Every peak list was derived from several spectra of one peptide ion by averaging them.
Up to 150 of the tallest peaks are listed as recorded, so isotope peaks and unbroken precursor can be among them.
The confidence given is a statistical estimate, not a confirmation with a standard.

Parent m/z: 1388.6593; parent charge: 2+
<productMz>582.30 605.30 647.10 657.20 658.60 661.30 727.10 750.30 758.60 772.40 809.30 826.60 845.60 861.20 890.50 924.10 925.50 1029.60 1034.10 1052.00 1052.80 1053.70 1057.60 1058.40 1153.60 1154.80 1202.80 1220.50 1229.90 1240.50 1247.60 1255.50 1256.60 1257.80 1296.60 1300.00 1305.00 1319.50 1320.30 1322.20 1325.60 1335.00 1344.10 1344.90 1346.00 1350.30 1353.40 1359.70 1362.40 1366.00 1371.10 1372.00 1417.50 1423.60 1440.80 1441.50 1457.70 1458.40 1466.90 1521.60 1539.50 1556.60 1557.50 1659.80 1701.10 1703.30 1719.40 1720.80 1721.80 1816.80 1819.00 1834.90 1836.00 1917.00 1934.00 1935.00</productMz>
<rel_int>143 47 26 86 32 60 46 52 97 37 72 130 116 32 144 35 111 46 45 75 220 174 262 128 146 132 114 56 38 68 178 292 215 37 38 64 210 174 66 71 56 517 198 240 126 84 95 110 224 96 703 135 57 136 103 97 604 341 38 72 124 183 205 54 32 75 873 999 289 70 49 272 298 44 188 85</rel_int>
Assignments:
m/z 661.30: y5
m/z 1457.70: y12
m/z 1556.60: y13 +V
m/z 1834.90: y15 +DY
m/z 1934.00: y16 +V
m/z 1255.50: y21++
m/z 1305.00: y22++ +V
m/z 1353.40: y23++ +P
m/z 582.30: b6
m/z 1057.60: b10
m/z 1220.50: b11 +Y
m/z 1319.50: b12 +V
m/z 1325.60: y11-H2O
m/z 1816.80: y15-H2O
m/z 1917.00: y16-NH3
m/z 826.60: b8-NH3
m/z 925.50: b9-NH3
m/z 1029.60: a10
m/z 1202.80: b11-H2O or y20-H2O++
m/z 1058.40: b10 13C
m/z 1320.30: b12 13C
m/z 1557.50: y13 13C
m/z 1836.00: y15 13C
m/z 1935.00: y16 13C
Hits:
1. APVSVQNFVDYVNSGFYNNTTFHR (confidence 99%)
PTMs: none
Elemental formula: C126H178N34O38
Theoretical neutral mass: 2775.3041 Da
Protein match: Peptidyl-prolyl cis-trans isomerase A (ppiA, P0AFL3)

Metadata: In terms of species, the sample is from Escherichia coli. Tandem mass spectra were obtained by CID. Low-resolution MS/MS; allow 0.5 m/z on fragment masses.